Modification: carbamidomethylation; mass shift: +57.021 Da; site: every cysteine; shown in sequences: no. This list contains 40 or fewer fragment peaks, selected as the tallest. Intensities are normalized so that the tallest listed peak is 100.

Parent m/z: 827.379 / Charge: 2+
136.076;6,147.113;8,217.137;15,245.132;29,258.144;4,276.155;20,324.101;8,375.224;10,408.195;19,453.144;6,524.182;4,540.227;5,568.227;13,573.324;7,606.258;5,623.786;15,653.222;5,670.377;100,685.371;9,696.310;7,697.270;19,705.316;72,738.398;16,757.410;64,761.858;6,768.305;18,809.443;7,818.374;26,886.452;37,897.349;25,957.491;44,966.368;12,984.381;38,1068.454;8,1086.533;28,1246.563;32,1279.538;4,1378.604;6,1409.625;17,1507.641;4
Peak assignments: 670.377: y6+; 705.316: y12++; 757.410: y7+; 957.491: y9+; 984.381: b8+; 886.452: y8+; 1246.563: y11+; 245.132: b2+; 1086.533: y10+; 818.374: p-H2O++; 897.349: b7+; 276.155: y2+; 697.270: b5+; 408.195: b3+; 768.305: b6+; 1409.625: y12+; 623.786: y11++; 217.137: a2+; 568.227: b4+; 966.368: b8-H2O+; 375.224: y3+; 147.113: y1+; 324.101: int YC; 696.310: y12-H2O++; 573.324: y5+; 453.144: int YCE; 1378.604: b12+; 761.858: y13++; 136.076: imm(Y); 540.227: a4+; 524.182: int YCEA; 1507.641: b13+; 258.144: y2-H2O+; 1279.538: b11+
Peptide: MLYCEAESPPTVEK (0.99)
PTMs: only the fixed ones | Explained intensity: 94% | Cleavages seen: 12 of 13

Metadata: Spectra were acquired by HCD fragmentation. Sample: chemically synthesised peptides.